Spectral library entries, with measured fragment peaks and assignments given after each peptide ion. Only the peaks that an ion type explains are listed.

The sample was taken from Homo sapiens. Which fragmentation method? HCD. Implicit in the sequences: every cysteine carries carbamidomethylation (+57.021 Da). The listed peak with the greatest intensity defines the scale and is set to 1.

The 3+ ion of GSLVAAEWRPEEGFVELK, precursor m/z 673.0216
147.1126, 0.34 [y1]
159.0917, 0.07 [imm(W)]
185.1650, 0.28 [internal LV-CO]
213.1594, 0.20 [internal LV]
219.1489, 0.28 [internal FV-CO]
240.1342, 0.68 [b3-H2O]
247.1426, 0.08 [internal FV]
258.1436, 0.31 [b3]
260.1960, 0.38 [y2]
329.2178, 0.08 [a4]
357.2124, 0.08 [b4]
371.2272, 0.21 [y3-H2O]
695.3597, 0.41 [y11++]
756.3719, 0.07 [b14-H2O++]
759.8768, 0.09 [y12++]
795.3965, 0.49 [y13++]
795.9044, 0.54 [y13++ isotope]
830.9183, 0.90 [y14++]
831.4248, 1.00 [y14++ isotope]
880.4528, 0.29 [y15++]
880.9562, 0.42 [y15++ isotope]
1047.5341, 0.09 [y9]
ID confidence: near certain, 99%